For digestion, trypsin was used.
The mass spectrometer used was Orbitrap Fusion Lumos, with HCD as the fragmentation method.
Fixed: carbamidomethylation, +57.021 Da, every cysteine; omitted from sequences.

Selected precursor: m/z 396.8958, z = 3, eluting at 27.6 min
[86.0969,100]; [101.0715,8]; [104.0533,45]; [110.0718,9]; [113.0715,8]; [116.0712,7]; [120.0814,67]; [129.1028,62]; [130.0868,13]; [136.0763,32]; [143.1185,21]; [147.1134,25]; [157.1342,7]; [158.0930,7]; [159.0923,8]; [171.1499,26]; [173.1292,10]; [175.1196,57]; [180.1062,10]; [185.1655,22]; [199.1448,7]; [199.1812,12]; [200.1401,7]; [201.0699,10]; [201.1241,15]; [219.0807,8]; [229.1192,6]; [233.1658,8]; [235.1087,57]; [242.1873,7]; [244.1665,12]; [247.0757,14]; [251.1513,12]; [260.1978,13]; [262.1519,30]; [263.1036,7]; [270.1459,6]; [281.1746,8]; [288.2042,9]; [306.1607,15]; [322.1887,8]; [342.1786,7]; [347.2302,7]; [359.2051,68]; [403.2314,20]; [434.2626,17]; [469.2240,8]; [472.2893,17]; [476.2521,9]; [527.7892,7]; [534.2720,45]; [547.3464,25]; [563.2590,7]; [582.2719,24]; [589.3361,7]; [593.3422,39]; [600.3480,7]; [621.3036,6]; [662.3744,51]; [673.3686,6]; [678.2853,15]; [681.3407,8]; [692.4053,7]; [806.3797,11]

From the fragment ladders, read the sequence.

Precursor m/z 396.8958 at 3+ works out to 1187.666 Da neutral mass.

Start at 19.018 (water plus a proton) and follow the y series from the C-terminus:
y1 175.1196: +156.1018 = R
y2 262.1519: +87.0323 = S
y3 359.2051: +97.0532 = P
y4 472.2893: +113.0842 = L/I
y5 600.3480: +128.0587 = Q
From: last y ion; to: whole peptide (MH+); difference: 588.32 = an unread stretch

Start at 1.007 (a proton) and follow the b series from the N-terminus:
b2 200.1401: +199.1328 = tentatively A + K, order unknown
b4 476.2521: +276.1120 = tentatively E + F, order unknown
b5 589.3361: +113.0840 = L/I

So far the sequence reads <gap 199.1328><gap 276.1120>LQLPSR, with masses in place of the unread parts. Mass does not tell L from I, so L stands for either.

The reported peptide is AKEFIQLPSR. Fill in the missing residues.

The gap of 199.1328 is AK, calculated 199.132.
The gap of 276.1120 is EF, calculated 276.111.
Whole peptide: calculated 1187.666 Da, measured 1187.666.

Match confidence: near certain, 98%
Interpreted peaks: 175.1196 y1, 262.1519 y2, 359.2051 y3, 180.1062 y3²⁺, 472.2893 y4, 600.3480 y5, 200.1401 b2, 476.2521 b4, 589.3361 b5, 158.0930 y1-NH3, 342.1786 y3-NH3, 86.0969 immonium L/I, 101.0715 immonium Q, 120.0814 immonium F
Further peaks fit a co-eluting peptide: MDLSSLK (2+, m/z 397.21): 147.1134 y1, 247.0757 b2, 260.1978 y2, 347.2302 y3, 434.2626 y4, 547.3464 y5, 662.3744 y6